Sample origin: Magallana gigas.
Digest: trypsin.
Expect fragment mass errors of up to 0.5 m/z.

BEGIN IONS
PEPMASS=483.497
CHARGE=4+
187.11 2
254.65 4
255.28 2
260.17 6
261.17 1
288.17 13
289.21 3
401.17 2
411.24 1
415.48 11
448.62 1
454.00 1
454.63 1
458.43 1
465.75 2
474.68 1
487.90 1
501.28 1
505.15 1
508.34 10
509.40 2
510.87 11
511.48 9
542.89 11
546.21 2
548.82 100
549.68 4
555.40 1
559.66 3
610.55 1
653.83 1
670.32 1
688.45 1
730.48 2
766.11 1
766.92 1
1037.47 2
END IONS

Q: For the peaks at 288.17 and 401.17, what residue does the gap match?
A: The difference is 113.00, which corresponds to leucine or isoleucine (L/I), residue mass 113.08.

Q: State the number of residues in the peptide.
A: 16 residues long.

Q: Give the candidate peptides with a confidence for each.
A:
#1 TWIATDDKYETVPHVR: 99%

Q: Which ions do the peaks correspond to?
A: 254.65 -> y4^2+, 260.17 -> a2, 288.17 -> b2, 401.17 -> b3, 415.48 -> y10^3+, 508.34 -> y4, 509.40 -> y4 isotope, 510.87 -> y13^3+, 542.89 -> y14-H2O^3+, 548.82 -> y14^3+, 730.48 -> y12^2+